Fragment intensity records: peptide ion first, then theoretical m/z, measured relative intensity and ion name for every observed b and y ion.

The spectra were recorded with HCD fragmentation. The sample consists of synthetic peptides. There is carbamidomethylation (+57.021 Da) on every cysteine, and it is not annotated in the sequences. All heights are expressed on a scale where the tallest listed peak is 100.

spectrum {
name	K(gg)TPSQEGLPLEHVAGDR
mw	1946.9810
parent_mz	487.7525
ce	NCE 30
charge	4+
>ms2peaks
MZ:175.119, i:8, label:y1;
MZ:327.670, i:7, label:y6++;
MZ:328.672, i:1, label:b5++;
MZ:331.842, i:12, label:y9+++;
MZ:344.193, i:11, label:b2;
MZ:347.167, i:4, label:y3;
MZ:392.191, i:5, label:y7++;
MZ:393.193, i:3, label:b6++;
MZ:418.204, i:17, label:y4;
MZ:421.704, i:2, label:b7++;
MZ:448.733, i:9, label:y8++;
MZ:478.246, i:2, label:b8++;
MZ:497.259, i:100, label:y9++;
MZ:517.273, i:13, label:y5;
MZ:528.278, i:4, label:b4;
MZ:535.606, i:1, label:y15+++;
MZ:553.801, i:4, label:y10++;
MZ:582.312, i:9, label:y11++;
MZ:583.314, i:2, label:b10++;
MZ:646.833, i:6, label:y12++;
MZ:647.836, i:2, label:b11++;
MZ:654.332, i:15, label:y6;
MZ:656.336, i:9, label:b5;
MZ:754.379, i:1, label:y14++;
MZ:783.374, i:17, label:y7;
MZ:785.379, i:2, label:b6;
MZ:842.400, i:13, label:b7;
MZ:896.458, i:6, label:y8;
MZ:955.484, i:1, label:b8;
MZ:993.511, i:11, label:y9
}

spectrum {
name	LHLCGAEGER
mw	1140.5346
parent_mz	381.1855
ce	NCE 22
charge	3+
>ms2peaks
MZ:175.119, i:14, label:y1;
MZ:181.095, i:3, label:y3++;
MZ:245.616, i:2, label:y4++;
MZ:251.150, i:12, label:b2;
MZ:262.636, i:2, label:b4++;
MZ:281.135, i:2, label:y5++;
MZ:291.147, i:14, label:b5++;
MZ:304.162, i:9, label:y2;
MZ:326.665, i:8, label:b6++;
MZ:361.183, i:93, label:y3;
MZ:364.234, i:9, label:b3;
MZ:391.187, i:2, label:b7++;
MZ:490.226, i:100, label:y4;
MZ:524.265, i:6, label:b4;
MZ:561.263, i:7, label:y5;
MZ:581.286, i:68, label:b5;
MZ:618.284, i:5, label:y6;
MZ:652.324, i:38, label:b6
}

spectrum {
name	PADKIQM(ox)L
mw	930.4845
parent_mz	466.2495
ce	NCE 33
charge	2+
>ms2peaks
MZ:132.102, i:100, label:y1;
MZ:169.097, i:41, label:b2;
MZ:279.137, i:46, label:y2;
MZ:284.124, i:17, label:b3;
MZ:407.196, i:24, label:y3;
MZ:412.219, i:36, label:b4;
MZ:525.303, i:22, label:b5;
MZ:653.362, i:27, label:b6;
MZ:763.402, i:38, label:y6;
MZ:834.439, i:74, label:y7
}

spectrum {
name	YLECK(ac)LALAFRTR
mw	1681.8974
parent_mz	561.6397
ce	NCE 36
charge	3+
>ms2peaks
MZ:175.119, i:10, label:y1;
MZ:276.167, i:4, label:y2;
MZ:277.155, i:12, label:b2;
MZ:325.690, i:3, label:y5++;
MZ:382.232, i:4, label:y6++;
MZ:406.197, i:2, label:b3;
MZ:417.751, i:13, label:y7++;
MZ:432.268, i:1, label:y3;
MZ:474.293, i:18, label:y8++;
MZ:559.346, i:18, label:y9++;
MZ:579.336, i:2, label:y4;
MZ:639.361, i:54, label:y10++;
MZ:650.373, i:4, label:y5;
MZ:703.882, i:100, label:y11++;
MZ:704.376, i:97, label:b11++;
MZ:760.424, i:30, label:y12++;
MZ:763.457, i:4, label:y6;
MZ:834.494, i:6, label:y7;
MZ:947.578, i:4, label:y8
}

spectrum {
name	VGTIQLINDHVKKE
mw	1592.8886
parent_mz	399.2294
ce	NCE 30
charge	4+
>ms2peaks
MZ:148.060, i:47, label:y1;
MZ:157.097, i:9, label:b2;
MZ:258.145, i:52, label:b3;
MZ:276.155, i:47, label:y2;
MZ:320.692, i:25, label:y5++;
MZ:371.229, i:23, label:b4;
MZ:378.206, i:10, label:y6++;
MZ:404.250, i:28, label:y3;
MZ:435.227, i:100, label:y7++;
MZ:440.254, i:5, label:b12+++;
MZ:491.769, i:96, label:y8++;
MZ:499.287, i:15, label:b5;
MZ:503.319, i:17, label:y4;
MZ:548.311, i:49, label:y9++;
MZ:640.378, i:26, label:y5;
MZ:755.405, i:13, label:y6;
MZ:869.448, i:30, label:y7;
MZ:982.532, i:6, label:y8
}

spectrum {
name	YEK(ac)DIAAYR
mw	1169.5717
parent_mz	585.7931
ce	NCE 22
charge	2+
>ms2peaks
MZ:175.119, i:8, label:y1;
MZ:293.113, i:52, label:b2;
MZ:338.182, i:15, label:y2;
MZ:409.219, i:23, label:y3;
MZ:439.740, i:54, label:y7++;
MZ:463.219, i:44, label:b3;
MZ:480.257, i:52, label:y4;
MZ:504.261, i:24, label:y8++;
MZ:578.246, i:22, label:b4;
MZ:593.341, i:29, label:y5;
MZ:691.330, i:14, label:b5;
MZ:708.367, i:70, label:y6;
MZ:762.367, i:7, label:b6;
MZ:833.404, i:6, label:b7;
MZ:878.473, i:100, label:y7;
MZ:996.467, i:3, label:b8;
MZ:1007.516, i:11, label:y8
}

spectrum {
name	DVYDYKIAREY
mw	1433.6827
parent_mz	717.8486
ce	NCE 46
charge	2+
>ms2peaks
MZ:182.081, i:14, label:y1;
MZ:215.103, i:48, label:b2;
MZ:311.124, i:7, label:y2;
MZ:378.166, i:6, label:b3;
MZ:390.224, i:3, label:y6++;
MZ:467.225, i:26, label:y3;
MZ:493.193, i:2, label:b4;
MZ:538.262, i:74, label:y4;
MZ:651.346, i:100, label:y5;
MZ:779.441, i:73, label:y6;
MZ:942.504, i:37, label:y7;
MZ:1057.531, i:18, label:y8;
MZ:1220.595, i:3, label:y9
}